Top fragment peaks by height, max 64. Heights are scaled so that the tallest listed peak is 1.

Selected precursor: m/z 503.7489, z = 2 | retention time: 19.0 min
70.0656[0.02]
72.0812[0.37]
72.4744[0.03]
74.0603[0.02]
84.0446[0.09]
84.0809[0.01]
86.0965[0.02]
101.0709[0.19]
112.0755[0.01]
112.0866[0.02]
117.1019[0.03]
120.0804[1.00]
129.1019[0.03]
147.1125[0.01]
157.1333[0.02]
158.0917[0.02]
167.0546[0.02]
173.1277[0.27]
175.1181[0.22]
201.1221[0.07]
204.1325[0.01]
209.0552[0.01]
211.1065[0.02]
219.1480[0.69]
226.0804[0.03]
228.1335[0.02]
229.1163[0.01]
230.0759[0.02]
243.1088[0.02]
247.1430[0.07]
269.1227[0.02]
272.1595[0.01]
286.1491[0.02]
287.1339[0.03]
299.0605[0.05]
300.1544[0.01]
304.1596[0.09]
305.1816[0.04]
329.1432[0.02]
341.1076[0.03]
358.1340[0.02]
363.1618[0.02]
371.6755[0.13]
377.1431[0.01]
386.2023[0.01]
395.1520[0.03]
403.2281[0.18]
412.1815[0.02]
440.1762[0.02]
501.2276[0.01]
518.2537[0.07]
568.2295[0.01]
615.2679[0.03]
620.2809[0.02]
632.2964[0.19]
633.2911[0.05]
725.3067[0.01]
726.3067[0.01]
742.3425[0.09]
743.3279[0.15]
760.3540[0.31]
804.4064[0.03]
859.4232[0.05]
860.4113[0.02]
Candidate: FVQNDVER, confident
Molecular formula: C43H67N13O15; Calculated mass: 1005.4880 Da; Precursor error: -4.7 ppm; Source protein: DUF4340 domain-containing protein (NITMOv2_1172, A0A0K2G9H5); Residues: 180-187; Organism: Nitrospira moscoviensis; Observed mass: 1005.483 Da
Annotated peaks: 72.08 (V immonium); 84.04 (E-H2O immonium); 101.07 (Q immonium); 112.09 (R-NH3 immonium); 120.08 (F immonium); 158.09 (y(1)-NH3); 175.12 (y(1)); 211.11 (VE-H2O internal); 219.15 (a(2)); 228.13 (VQ internal); 229.12 (VE internal); 230.08 (ND internal); 243.11 (QN internal); 247.14 (b(2)); 286.15 (y(2)-H2O); 287.13 (y(2)-NH3); 304.16 (y(2)); 329.14 (NDV internal); 358.13 (QND internal); 371.68 (y(6)-H2O 2+); 386.20 (y(3)-NH3); 403.23 (y(3)); 501.23 (y(4)-NH3); 518.25 (y(4)); 615.27 (y(5)-NH3); 632.30 (y(5)); 742.34 (y(6)-H2O); 743.33 (y(6)-NH3); 760.35 (y(6)); 859.42 (y(7))
Probable second peptide in the scan: TVAIDAETGK (2+), giving 147.11 (y(1)); 201.12 (b(2)); 204.13 (y(2)); 272.16 (b(3)); 305.18 (y(3)); 620.28 (y(6)); 804.41 (y(8))

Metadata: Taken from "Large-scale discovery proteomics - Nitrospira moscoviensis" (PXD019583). The sample was taken from Nitrospira moscoviensis. Experimental condition: run type: fraction series; strain: M-1; genome: NZ_CP011801.1; material: cells; medium: NOB mineral salts medium with nitrite; setting: membrane bioreactor, steady state; extract: soluble protein fraction, high pH reversed-phase fractionated; fraction: high pH fraction 1. Protein cleavage by trypsin. The measurements were made on Q Exactive.